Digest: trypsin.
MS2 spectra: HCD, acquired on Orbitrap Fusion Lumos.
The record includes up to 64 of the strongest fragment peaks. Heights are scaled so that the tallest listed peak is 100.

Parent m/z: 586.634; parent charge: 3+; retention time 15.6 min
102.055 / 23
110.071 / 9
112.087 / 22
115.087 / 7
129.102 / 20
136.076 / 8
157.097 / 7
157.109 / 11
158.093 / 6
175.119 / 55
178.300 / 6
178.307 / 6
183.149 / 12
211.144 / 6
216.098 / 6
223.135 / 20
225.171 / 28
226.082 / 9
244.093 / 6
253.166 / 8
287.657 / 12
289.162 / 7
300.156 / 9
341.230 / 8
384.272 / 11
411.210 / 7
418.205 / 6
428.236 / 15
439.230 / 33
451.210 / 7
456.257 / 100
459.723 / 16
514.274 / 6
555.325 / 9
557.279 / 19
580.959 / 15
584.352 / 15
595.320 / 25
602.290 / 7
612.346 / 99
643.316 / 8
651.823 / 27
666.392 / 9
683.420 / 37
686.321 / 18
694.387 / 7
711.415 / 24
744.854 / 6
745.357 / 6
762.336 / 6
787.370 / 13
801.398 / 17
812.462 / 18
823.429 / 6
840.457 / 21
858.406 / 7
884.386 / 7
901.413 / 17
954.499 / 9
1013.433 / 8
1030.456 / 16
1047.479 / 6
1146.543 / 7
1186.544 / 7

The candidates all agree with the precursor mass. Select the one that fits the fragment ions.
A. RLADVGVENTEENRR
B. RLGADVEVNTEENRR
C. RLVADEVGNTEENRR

It's A: RLADVGVENTEENRR. Matched b and y ion counts: 17 for A, 10 for B and 10 for C.

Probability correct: 0.99
Assigned peaks:
175.119 y1
223.135 y3^2
287.657 y4^2
459.723 y7^2
1047.479 y8
1146.543 y9
602.290 y10^2
651.823 y11^2
744.854 y13^2
801.398 y14^2
341.230 b3
456.257 b4
555.325 b5
612.346 b6
711.415 b7
840.457 b8
954.499 b9
157.109 y1-H2O
158.093 y1-NH3
428.236 y3-NH3
557.279 y4-NH3
686.321 y5-NH3
787.370 y6-NH3
901.413 y7-NH3
451.210 y7-NH3^2
1030.456 y8-NH3
1186.544 y10-NH3
643.316 y11-NH3^2
253.166 b2-NH3
439.230 b4-NH3
595.320 b6-NH3
694.387 b7-NH3
823.429 b8-NH3
584.352 a6
683.420 a7
812.462 a8
580.959 precursor-NH3^3
129.102 internal-VG-CO
157.097 internal-VG
216.098 internal-NT
226.082 internal-EN-H2O
244.093 internal-EN
300.156 internal-LAD
102.055 immonium E
112.087 immonium R-NH3
745.357 y13^2+i